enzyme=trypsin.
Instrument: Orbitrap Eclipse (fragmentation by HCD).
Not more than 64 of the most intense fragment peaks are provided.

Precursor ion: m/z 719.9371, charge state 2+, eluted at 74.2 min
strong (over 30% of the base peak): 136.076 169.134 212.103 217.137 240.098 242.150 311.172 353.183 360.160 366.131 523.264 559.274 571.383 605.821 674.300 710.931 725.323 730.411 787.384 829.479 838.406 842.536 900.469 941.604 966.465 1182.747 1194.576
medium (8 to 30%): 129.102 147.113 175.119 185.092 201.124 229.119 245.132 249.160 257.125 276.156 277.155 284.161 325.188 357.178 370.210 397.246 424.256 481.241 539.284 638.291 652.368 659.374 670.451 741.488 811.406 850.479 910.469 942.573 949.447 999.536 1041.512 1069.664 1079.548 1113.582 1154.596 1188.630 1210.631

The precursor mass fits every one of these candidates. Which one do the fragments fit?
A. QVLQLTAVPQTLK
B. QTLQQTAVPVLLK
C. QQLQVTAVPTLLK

(C)
Compare the matched b and y ions: 1 for A, 1 for B and 10 for C.

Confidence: high
Annotation: [(129.102, "y1-H2O"), (147.113, "y1"), (240.098, "b2-NH3"), (257.125, "b2"), (353.183, "b3-NH3"), (370.210, "b3"), (481.241, "b4-NH3"), (571.383, "y5"), (670.451, "y6"), (710.931, "p-H2O(2+)"), (741.488, "y7"), (842.536, "y8"), (850.479, "b8-H2O"), (941.604, "y9"), (1069.664, "y10"), (1182.747, "y11")]
Likely also present: LMDLQLSDSNFR (2+), giving y1 175.119, b2 245.132, b3 360.160, y4 523.264, y5 638.291, y6 725.323, y7 838.406, y8 966.465, y9 1079.548, y10 1194.576